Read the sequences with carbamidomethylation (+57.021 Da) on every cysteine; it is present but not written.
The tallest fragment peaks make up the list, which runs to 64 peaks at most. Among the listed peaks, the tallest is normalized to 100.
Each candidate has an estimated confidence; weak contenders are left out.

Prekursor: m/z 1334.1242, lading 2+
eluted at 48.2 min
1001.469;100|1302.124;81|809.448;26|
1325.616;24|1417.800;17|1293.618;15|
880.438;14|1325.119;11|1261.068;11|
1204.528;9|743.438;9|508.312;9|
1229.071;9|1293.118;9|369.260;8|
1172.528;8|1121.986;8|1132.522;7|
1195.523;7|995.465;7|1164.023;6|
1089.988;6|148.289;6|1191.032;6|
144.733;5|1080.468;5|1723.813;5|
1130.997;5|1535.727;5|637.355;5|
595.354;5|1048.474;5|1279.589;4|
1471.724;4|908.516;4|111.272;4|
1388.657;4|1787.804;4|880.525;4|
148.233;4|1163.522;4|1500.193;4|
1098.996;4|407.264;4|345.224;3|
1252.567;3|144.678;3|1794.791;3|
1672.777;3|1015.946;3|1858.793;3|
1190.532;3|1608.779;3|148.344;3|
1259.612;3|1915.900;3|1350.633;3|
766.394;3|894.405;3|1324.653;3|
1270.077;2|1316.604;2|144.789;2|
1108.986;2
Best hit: no confident match
Measured neutral mass: 2666.234 Da

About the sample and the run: The origin of the sample is Homo sapiens. The proteins underwent trypsin digestion. Instrument used: Q Exactive. Fragmentation used: HCD.